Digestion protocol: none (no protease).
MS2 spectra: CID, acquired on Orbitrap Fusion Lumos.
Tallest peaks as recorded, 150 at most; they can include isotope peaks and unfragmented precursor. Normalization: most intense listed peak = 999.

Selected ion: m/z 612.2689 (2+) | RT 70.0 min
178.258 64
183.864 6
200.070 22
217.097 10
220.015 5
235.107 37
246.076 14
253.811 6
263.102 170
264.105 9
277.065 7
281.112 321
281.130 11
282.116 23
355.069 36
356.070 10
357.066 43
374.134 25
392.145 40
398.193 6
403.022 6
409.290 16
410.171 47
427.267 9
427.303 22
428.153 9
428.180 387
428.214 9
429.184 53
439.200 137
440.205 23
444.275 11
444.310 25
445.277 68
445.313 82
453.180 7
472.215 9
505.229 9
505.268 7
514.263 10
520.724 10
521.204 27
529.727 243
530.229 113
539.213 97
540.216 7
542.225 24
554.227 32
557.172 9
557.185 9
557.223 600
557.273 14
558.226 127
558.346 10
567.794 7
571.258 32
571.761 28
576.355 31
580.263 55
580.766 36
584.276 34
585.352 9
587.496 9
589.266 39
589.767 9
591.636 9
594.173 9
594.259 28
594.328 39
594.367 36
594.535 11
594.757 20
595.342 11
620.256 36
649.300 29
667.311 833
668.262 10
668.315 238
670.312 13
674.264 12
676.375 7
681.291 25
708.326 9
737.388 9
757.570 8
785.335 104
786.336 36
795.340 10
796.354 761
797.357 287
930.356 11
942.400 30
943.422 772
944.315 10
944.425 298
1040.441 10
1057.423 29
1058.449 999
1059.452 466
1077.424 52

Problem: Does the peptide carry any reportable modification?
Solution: Yes. Mods: oxidation on M3.

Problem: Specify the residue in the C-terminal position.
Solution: Phenylalanine (F).

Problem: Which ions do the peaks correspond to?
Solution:
mz,ion
281.112,y2 +DF
428.180,y3 +F
557.223,y4 +E
670.312,y5 +I
785.335,y6 +D
439.200,b3 +KYM(ox)
554.227,b4 +D
667.311,b5 +I
796.354,b6 +E
943.422,b7 +F
472.215,b7^2+
1058.449,b8 +D
529.727,b8^2+
263.102,y2-H2O
410.171,y3-H2O
539.213,y4-H2O
1077.424,y8-H2O
649.300,b5-H2O
1040.441,b8-H2O
520.724,b8-H2O^2+
374.134,int(EFD-H2O)
392.145,int(EFD)
505.229,int(DIEF)
264.105,y2-H2O iso1
282.116,y2 iso1
429.184,y3 iso1
440.205,b3 iso1
530.229,b8^2+ iso1
540.216,y4-H2O iso1
558.226,y4 iso1
668.315,b5 iso1
786.336,y6 iso1
797.357,b6 iso1
944.425,b7 iso1
1059.452,b8 iso1

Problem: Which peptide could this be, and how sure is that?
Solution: KYM(ox)DIEFDF
Match confidence: near certain
Other possibilities: n/a

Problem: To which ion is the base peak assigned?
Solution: The signal at m/z 1058.449 corresponds to b8, namely the first 8 residues (KYMDIEFD), charge 1+.

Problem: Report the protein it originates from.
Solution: Unconventional myosin-Ia (MYO1A, Q9UBC5), residues 161 to 169 (other genes whose proteins hold it: 1).